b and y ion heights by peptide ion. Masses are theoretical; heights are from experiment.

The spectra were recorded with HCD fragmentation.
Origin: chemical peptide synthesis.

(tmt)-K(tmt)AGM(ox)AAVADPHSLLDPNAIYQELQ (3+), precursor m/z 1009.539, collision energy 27
mass = 147.076 | int = 30 | assignment = y1
mass = 260.160 | int = 31 | assignment = y2
mass = 389.203 | int = 9 | assignment = y3
mass = 467.283 | int = 1 | assignment = b5^2
mass = 502.802 | int = 5 | assignment = b6^2
mass = 517.262 | int = 13 | assignment = y4
mass = 552.336 | int = 8 | assignment = b7^2
mass = 587.428 | int = 2 | assignment = b1
mass = 587.855 | int = 4 | assignment = b8^2
mass = 645.368 | int = 100 | assignment = b9^2
mass = 658.465 | int = 1 | assignment = b2
mass = 680.325 | int = 16 | assignment = y5
mass = 762.424 | int = 7 | assignment = b11^2
mass = 793.409 | int = 2 | assignment = y6
mass = 805.940 | int = 4 | assignment = b12^2
mass = 862.482 | int = 5 | assignment = b13^2
mass = 919.024 | int = 10 | assignment = b14^2
mass = 976.537 | int = 33 | assignment = b15^2
mass = 1075.542 | int = 7 | assignment = y9
mass = 1082.085 | int = 3 | assignment = b17^2
mass = 1117.604 | int = 7 | assignment = b18^2
mass = 1174.146 | int = 11 | assignment = b19^2
mass = 1255.677 | int = 4 | assignment = b20^2
mass = 1289.729 | int = 11 | assignment = b9
mass = 1319.707 | int = 1 | assignment = b21^2

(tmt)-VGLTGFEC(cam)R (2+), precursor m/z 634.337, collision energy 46
mass = 175.119 | int = 79 | assignment = y1
mass = 329.239 | int = 45 | assignment = b1
mass = 335.150 | int = 100 | assignment = y2
mass = 386.260 | int = 84 | assignment = b2
mass = 464.192 | int = 7 | assignment = y3
mass = 499.344 | int = 50 | assignment = b3
mass = 600.392 | int = 36 | assignment = b4
mass = 657.413 | int = 72 | assignment = b5
mass = 668.282 | int = 14 | assignment = y5
mass = 769.330 | int = 13 | assignment = y6
mass = 804.482 | int = 9 | assignment = b6
mass = 939.435 | int = 17 | assignment = y8

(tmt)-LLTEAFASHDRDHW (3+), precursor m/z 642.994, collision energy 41
mass = 205.097 | int = 12 | assignment = y1
mass = 342.156 | int = 17 | assignment = y2
mass = 343.254 | int = 61 | assignment = b1
mass = 433.189 | int = 4 | assignment = y6^2
mass = 456.338 | int = 47 | assignment = b2
mass = 457.183 | int = 2 | assignment = y3
mass = 476.705 | int = 3 | assignment = y7^2
mass = 512.223 | int = 2 | assignment = y8^2
mass = 557.386 | int = 41 | assignment = b3
mass = 613.284 | int = 17 | assignment = y4
mass = 657.848 | int = 1 | assignment = b10^2
mass = 686.429 | int = 100 | assignment = b4
mass = 728.311 | int = 12 | assignment = y5
mass = 735.899 | int = 3 | assignment = b11^2
mass = 757.466 | int = 70 | assignment = b5
mass = 793.412 | int = 9 | assignment = b12^2
mass = 861.942 | int = 1 | assignment = b13^2
mass = 865.370 | int = 8 | assignment = y6
mass = 904.534 | int = 12 | assignment = b6
mass = 952.402 | int = 13 | assignment = y7
mass = 975.571 | int = 4 | assignment = b7
mass = 1023.439 | int = 9 | assignment = y8
mass = 1062.603 | int = 2 | assignment = b8
mass = 1170.508 | int = 3 | assignment = y9
mass = 1241.545 | int = 1 | assignment = y10

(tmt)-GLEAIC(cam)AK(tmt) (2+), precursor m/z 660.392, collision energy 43
mass = 287.192 | int = 83 | assignment = b1
mass = 376.276 | int = 51 | assignment = y1
mass = 400.276 | int = 49 | assignment = b2
mass = 447.313 | int = 28 | assignment = y2
mass = 529.318 | int = 100 | assignment = b3
mass = 600.355 | int = 83 | assignment = b4
mass = 607.344 | int = 44 | assignment = y3
mass = 713.440 | int = 28 | assignment = b5
mass = 720.428 | int = 14 | assignment = y4
mass = 791.465 | int = 14 | assignment = y5
mass = 873.470 | int = 14 | assignment = b6
mass = 920.507 | int = 9 | assignment = y6
mass = 944.507 | int = 5 | assignment = b7
mass = 1033.591 | int = 2 | assignment = y7

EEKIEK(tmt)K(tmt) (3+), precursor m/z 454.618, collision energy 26
mass = 367.270 | int = 20 | assignment = y2^2
mass = 376.276 | int = 12 | assignment = y1
mass = 387.187 | int = 27 | assignment = b3
mass = 431.792 | int = 47 | assignment = y3^2
mass = 488.334 | int = 100 | assignment = y4^2
mass = 493.790 | int = 2 | assignment = b6^2
mass = 500.271 | int = 3 | assignment = b4

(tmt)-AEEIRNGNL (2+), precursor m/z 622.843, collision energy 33
mass = 132.102 | int = 3 | assignment = y1
mass = 246.145 | int = 6 | assignment = y2
mass = 301.207 | int = 22 | assignment = b1
mass = 303.166 | int = 2 | assignment = y3
mass = 414.742 | int = 29 | assignment = b5^2
mass = 417.209 | int = 2 | assignment = y4
mass = 430.250 | int = 27 | assignment = b2
mass = 471.764 | int = 13 | assignment = b6^2
mass = 500.275 | int = 8 | assignment = b7^2
mass = 557.296 | int = 36 | assignment = b8^2
mass = 559.292 | int = 100 | assignment = b3
mass = 573.310 | int = 14 | assignment = y5
mass = 672.377 | int = 31 | assignment = b4
mass = 686.394 | int = 68 | assignment = y6
mass = 815.437 | int = 13 | assignment = y7
mass = 828.478 | int = 3 | assignment = b5
mass = 944.480 | int = 12 | assignment = y8

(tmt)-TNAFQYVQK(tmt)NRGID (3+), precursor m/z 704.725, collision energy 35
mass = 331.218 | int = 33 | assignment = b1
mass = 445.261 | int = 25 | assignment = b2
mass = 460.251 | int = 8 | assignment = y4
mass = 466.280 | int = 17 | assignment = y6^2
mass = 516.298 | int = 92 | assignment = b3
mass = 530.309 | int = 17 | assignment = y7^2
mass = 574.294 | int = 17 | assignment = y5
mass = 579.843 | int = 17 | assignment = y8^2
mass = 661.375 | int = 17 | assignment = y9^2
mass = 663.366 | int = 100 | assignment = b4
mass = 725.404 | int = 8 | assignment = y10^2
mass = 769.940 | int = 25 | assignment = b9^2
mass = 791.425 | int = 92 | assignment = b5
mass = 798.938 | int = 17 | assignment = y11^2
mass = 834.457 | int = 25 | assignment = y12^2
mass = 891.478 | int = 42 | assignment = y13^2
mass = 954.488 | int = 33 | assignment = b6
mass = 1053.557 | int = 17 | assignment = b7
mass = 1059.611 | int = 33 | assignment = y7
mass = 1158.679 | int = 17 | assignment = y8
mass = 1321.743 | int = 8 | assignment = y9

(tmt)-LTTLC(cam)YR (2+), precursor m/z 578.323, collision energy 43
mass = 175.119 | int = 94 | assignment = y1
mass = 338.182 | int = 26 | assignment = y2
mass = 343.254 | int = 47 | assignment = b1
mass = 407.200 | int = 3 | assignment = y6^2
mass = 444.302 | int = 40 | assignment = b2
mass = 498.213 | int = 14 | assignment = y3
mass = 545.350 | int = 100 | assignment = b3
mass = 611.297 | int = 12 | assignment = y4
mass = 658.434 | int = 45 | assignment = b4
mass = 712.345 | int = 15 | assignment = y5
mass = 813.392 | int = 31 | assignment = y6
mass = 818.464 | int = 20 | assignment = b5

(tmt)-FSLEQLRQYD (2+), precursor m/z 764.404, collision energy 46
mass = 134.045 | int = 7 | assignment = y1
mass = 297.108 | int = 6 | assignment = y2
mass = 377.239 | int = 44 | assignment = b1
mass = 425.167 | int = 2 | assignment = y3
mass = 464.271 | int = 80 | assignment = b2
mass = 552.324 | int = 5 | assignment = b7^2
mass = 577.355 | int = 69 | assignment = b3
mass = 581.268 | int = 10 | assignment = y4
mass = 694.352 | int = 9 | assignment = y5
mass = 706.397 | int = 100 | assignment = b4
mass = 822.410 | int = 12 | assignment = y6
mass = 834.456 | int = 52 | assignment = b5
mass = 947.540 | int = 13 | assignment = b6
mass = 951.453 | int = 5 | assignment = y7
mass = 1064.537 | int = 5 | assignment = y8
mass = 1151.569 | int = 6 | assignment = y9

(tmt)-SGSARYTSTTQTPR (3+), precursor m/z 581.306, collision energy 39
mass = 175.119 | int = 100 | assignment = y1
mass = 272.172 | int = 31 | assignment = y2
mass = 317.202 | int = 8 | assignment = b1
mass = 344.701 | int = 56 | assignment = b5^2
mass = 373.219 | int = 14 | assignment = y3
mass = 374.224 | int = 11 | assignment = b2
mass = 426.232 | int = 8 | assignment = b6^2
mass = 461.256 | int = 28 | assignment = b3
mass = 476.756 | int = 6 | assignment = b7^2
mass = 501.278 | int = 17 | assignment = y4
mass = 520.272 | int = 11 | assignment = b8^2
mass = 532.293 | int = 22 | assignment = b4
mass = 570.796 | int = 19 | assignment = b9^2
mass = 602.326 | int = 31 | assignment = y5
mass = 621.320 | int = 31 | assignment = b10^2
mass = 641.331 | int = 6 | assignment = y11^2
mass = 684.847 | int = 6 | assignment = y12^2
mass = 685.349 | int = 72 | assignment = b11^2
mass = 688.394 | int = 6 | assignment = b5
mass = 703.373 | int = 28 | assignment = y6
mass = 713.358 | int = 22 | assignment = y13^2
mass = 735.873 | int = 39 | assignment = b12^2
mass = 784.399 | int = 28 | assignment = b13^2
mass = 790.405 | int = 44 | assignment = y7
mass = 891.453 | int = 31 | assignment = y8
mass = 1054.516 | int = 22 | assignment = y9

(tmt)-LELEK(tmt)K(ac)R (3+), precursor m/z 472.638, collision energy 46
mass = 175.119 | int = 88 | assignment = y1
mass = 343.254 | int = 51 | assignment = b1
mass = 345.224 | int = 14 | assignment = y2
mass = 351.745 | int = 10 | assignment = y3^2
mass = 472.297 | int = 100 | assignment = b2
mass = 472.808 | int = 15 | assignment = y5^2
mass = 536.344 | int = 11 | assignment = b5^2
mass = 537.329 | int = 10 | assignment = y6^2
mass = 585.381 | int = 24 | assignment = b3
mass = 702.482 | int = 3 | assignment = y3
mass = 714.424 | int = 23 | assignment = b4
mass = 831.525 | int = 5 | assignment = y4
mass = 944.609 | int = 3 | assignment = y5
mass = 1073.652 | int = 3 | assignment = y6

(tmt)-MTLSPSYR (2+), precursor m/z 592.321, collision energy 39
mass = 175.119 | int = 100 | assignment = y1
mass = 338.182 | int = 10 | assignment = y2
mass = 361.211 | int = 42 | assignment = b1
mass = 425.214 | int = 2 | assignment = y3
mass = 462.258 | int = 38 | assignment = b2
mass = 522.267 | int = 19 | assignment = y4
mass = 575.342 | int = 38 | assignment = b3
mass = 609.299 | int = 13 | assignment = y5
mass = 662.374 | int = 59 | assignment = b4
mass = 722.383 | int = 10 | assignment = y6
mass = 823.431 | int = 22 | assignment = y7
mass = 846.459 | int = 18 | assignment = b6

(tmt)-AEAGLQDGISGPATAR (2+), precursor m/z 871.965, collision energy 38
mass = 175.119 | int = 30 | assignment = y1
mass = 246.156 | int = 7 | assignment = y2
mass = 301.207 | int = 35 | assignment = b1
mass = 347.204 | int = 5 | assignment = y3
mass = 430.250 | int = 56 | assignment = b2
mass = 501.287 | int = 22 | assignment = b3
mass = 515.294 | int = 9 | assignment = y5
mass = 558.308 | int = 38 | assignment = b4
mass = 572.315 | int = 13 | assignment = y6
mass = 659.347 | int = 13 | assignment = y7
mass = 671.393 | int = 24 | assignment = b5
mass = 772.431 | int = 4 | assignment = y8
mass = 799.451 | int = 15 | assignment = b6
mass = 829.453 | int = 100 | assignment = y9
mass = 914.478 | int = 34 | assignment = b7
mass = 944.480 | int = 10 | assignment = y10
mass = 971.500 | int = 21 | assignment = b8
mass = 1072.538 | int = 9 | assignment = y11
mass = 1084.584 | int = 9 | assignment = b9
mass = 1171.616 | int = 5 | assignment = b10
mass = 1185.622 | int = 5 | assignment = y12
mass = 1228.637 | int = 6 | assignment = b11
mass = 1242.644 | int = 11 | assignment = y13
mass = 1313.681 | int = 18 | assignment = y14
mass = 1396.727 | int = 1 | assignment = b13
mass = 1442.723 | int = 8 | assignment = y15

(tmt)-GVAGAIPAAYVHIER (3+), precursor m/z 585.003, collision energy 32
mass = 175.119 | int = 3 | assignment = y1
mass = 277.656 | int = 3 | assignment = y4^2
mass = 304.162 | int = 2 | assignment = y2
mass = 327.190 | int = 2 | assignment = y5^2
mass = 386.260 | int = 1 | assignment = b2
mass = 408.722 | int = 2 | assignment = y6^2
mass = 417.246 | int = 3 | assignment = y3
mass = 444.240 | int = 4 | assignment = y7^2
mass = 457.297 | int = 1 | assignment = b3
mass = 479.759 | int = 3 | assignment = y8^2
mass = 514.319 | int = 12 | assignment = b4
mass = 528.285 | int = 31 | assignment = y9^2
mass = 554.305 | int = 13 | assignment = y4
mass = 585.356 | int = 100 | assignment = b5
mass = 653.373 | int = 9 | assignment = y5
mass = 698.440 | int = 36 | assignment = b6
mass = 816.436 | int = 10 | assignment = y6
mass = 866.530 | int = 1 | assignment = b8
mass = 887.473 | int = 13 | assignment = y7
mass = 937.567 | int = 2 | assignment = b9
mass = 958.510 | int = 10 | assignment = y8
mass = 1055.563 | int = 31 | assignment = y9